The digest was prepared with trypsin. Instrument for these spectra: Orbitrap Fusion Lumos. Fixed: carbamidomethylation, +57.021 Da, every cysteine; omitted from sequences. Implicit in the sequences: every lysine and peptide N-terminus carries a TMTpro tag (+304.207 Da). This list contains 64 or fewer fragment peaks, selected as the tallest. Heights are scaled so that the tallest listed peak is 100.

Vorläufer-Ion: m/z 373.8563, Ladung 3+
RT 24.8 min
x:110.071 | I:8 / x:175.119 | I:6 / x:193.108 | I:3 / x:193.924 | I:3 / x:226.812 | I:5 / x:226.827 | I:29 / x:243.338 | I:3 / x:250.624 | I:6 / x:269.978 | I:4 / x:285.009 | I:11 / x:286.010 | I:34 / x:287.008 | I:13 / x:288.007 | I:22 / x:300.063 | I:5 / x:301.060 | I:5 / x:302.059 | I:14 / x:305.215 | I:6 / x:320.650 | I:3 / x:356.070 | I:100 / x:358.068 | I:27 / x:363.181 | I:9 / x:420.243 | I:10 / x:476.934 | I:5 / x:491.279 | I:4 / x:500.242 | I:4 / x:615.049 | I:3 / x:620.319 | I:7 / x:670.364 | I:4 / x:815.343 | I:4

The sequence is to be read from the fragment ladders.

The 3+ precursor at m/z 373.8563 corresponds to a neutral mass of 1118.547 Da.

y-ion series, C-terminus onward, starting at 19.018 (water plus a proton):
y1 175.119: +156.101 = R
y3 363.181: +188.062 = possibly G + M, or S + T (order not shown)
y4 500.242: +137.061 = H
Interval from the last y ion to the full peptide (MH+): 619.31 = possibly E + W, after taking off the terminal +304.21 (order not shown)

In the b series, reading runs from the N-terminus and begins at a proton (1.007):
b1 420.243: +419.236 = D with the terminal +304.21
b2 491.279: +71.036 = A
b3 620.319: +129.040 = E

What the steps support is DAEH[188.062 Da]R; they leave the rest open.

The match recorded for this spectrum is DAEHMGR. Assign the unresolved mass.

188.062: MG, 188.062 by calculation
The whole peptide comes to 1118.546 Da, against 1118.547 measured.

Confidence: secure
Marked peaks:
110.071  H immonium
175.119  y1
250.624  y4(2+)
305.215  tag ion
363.181  y3
420.243  b1
491.279  b2
500.242  y4
620.319  b3